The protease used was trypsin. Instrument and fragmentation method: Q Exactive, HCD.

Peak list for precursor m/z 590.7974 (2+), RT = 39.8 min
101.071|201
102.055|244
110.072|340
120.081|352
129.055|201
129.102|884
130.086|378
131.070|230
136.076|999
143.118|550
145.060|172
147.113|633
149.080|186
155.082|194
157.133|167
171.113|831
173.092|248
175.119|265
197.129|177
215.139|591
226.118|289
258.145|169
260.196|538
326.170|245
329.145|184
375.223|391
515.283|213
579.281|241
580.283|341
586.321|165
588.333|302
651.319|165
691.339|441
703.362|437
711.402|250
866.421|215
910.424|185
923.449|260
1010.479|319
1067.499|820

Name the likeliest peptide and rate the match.
IGSGYDNVDIK
Probability correct: 99%

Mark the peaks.
129.102	y1-H2O+
130.086	y1-NH3+
136.076	Imm-Y
143.118	a2+
145.060	int. GS
147.113	y1+
171.113	b2+
258.145	b3+
260.196	y2+
329.145	int. DNV
375.223	y3+
588.333	y5+
703.362	y6+
866.421	y7+
923.449	y8+
1010.479	y9+
1067.499	y10+

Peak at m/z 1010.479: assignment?
That's y9+ at m/z 1010.479, in other words the last 9 residues (SGYDNVDIK), charge 1+.

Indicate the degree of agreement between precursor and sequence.
Theoretical m/z 590.7959; mass error +2.6 ppm.

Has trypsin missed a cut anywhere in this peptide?
No missed cleavages.

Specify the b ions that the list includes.
b2 and b3.